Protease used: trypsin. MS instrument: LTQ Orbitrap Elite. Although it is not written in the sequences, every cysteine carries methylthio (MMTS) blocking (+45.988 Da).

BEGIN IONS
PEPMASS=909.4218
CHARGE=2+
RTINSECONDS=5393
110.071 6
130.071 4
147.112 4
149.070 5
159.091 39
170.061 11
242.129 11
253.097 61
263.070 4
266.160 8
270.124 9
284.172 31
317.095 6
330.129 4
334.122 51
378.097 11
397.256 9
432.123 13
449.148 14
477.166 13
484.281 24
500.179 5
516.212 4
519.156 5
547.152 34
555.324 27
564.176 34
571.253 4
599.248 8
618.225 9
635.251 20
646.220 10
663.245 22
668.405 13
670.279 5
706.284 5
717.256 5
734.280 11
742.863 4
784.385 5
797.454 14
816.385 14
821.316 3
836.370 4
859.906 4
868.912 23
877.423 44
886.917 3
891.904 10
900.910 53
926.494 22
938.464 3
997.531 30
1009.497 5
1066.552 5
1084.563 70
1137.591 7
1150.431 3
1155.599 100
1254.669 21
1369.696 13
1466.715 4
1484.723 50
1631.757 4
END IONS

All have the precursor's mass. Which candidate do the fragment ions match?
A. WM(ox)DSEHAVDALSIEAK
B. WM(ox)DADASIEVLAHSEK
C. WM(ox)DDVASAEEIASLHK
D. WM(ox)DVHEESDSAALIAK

WM(ox)DDVASAEEIASLHK, listed as C. Matched b and y ions: 9 for A, 9 for B, 24 for C and 9 for D.

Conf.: 0.99
Fragment ions: 110.071 -> imm(H), 147.112 -> y1, 159.091 -> imm(W), 263.070 -> int M(ox)D, 266.160 -> y2-18, 270.124 -> b2-64, 284.172 -> y2, 330.129 -> int DDV, 334.122 -> b2, 378.097 -> int M(ox)DD, 397.256 -> y3, 449.148 -> b3, 477.166 -> int M(ox)DDV, 500.179 -> b4-64, 555.324 -> y5, 564.176 -> b4, 599.248 -> b5-64, 635.251 -> a5, 663.245 -> b5, 668.405 -> y6, 670.279 -> b6-64, 706.284 -> a6, 734.280 -> b6, 742.863 -> y14^2, 784.385 -> y15-64^2, 797.454 -> y7, 816.385 -> y15^2, 821.316 -> b7, 836.370 -> b15^2, 877.423 -> prec-64^2, 900.910 -> prec-17^2, 926.494 -> y8, 997.531 -> y9, 1066.552 -> y10-18, 1084.563 -> y10, 1137.591 -> y11-18, 1150.431 -> b10, 1155.599 -> y11, 1254.669 -> y12, 1369.696 -> y13, 1466.715 -> y14-18, 1484.723 -> y14, 1631.757 -> y15